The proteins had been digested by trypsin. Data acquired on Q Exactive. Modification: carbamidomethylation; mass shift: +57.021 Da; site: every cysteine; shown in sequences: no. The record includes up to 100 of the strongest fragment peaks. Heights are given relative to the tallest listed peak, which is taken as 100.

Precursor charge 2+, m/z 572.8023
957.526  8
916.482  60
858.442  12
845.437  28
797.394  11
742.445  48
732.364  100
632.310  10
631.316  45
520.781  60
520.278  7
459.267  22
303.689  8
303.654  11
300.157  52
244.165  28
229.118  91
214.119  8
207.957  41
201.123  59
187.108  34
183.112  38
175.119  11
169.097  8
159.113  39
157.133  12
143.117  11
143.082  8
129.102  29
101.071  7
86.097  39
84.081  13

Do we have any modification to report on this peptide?
Modifications to report: none.

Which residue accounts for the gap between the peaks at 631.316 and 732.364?
The interval measures 101.048 and matches threonine (T), residue mass 101.048.

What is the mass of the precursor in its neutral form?
It is 1143.590 Da, since (m/z − 1.00728) × 2 gives that value.

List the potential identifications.
VEAITGDNAVR
Est. probability: 99%

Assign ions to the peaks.
m/z 86.097: imm(L/I)
m/z 175.119: y1
m/z 201.123: a2
m/z 229.118: b2
m/z 300.157: b3
m/z 459.267: y4
m/z 631.316: y6
m/z 732.364: y7
m/z 916.482: y9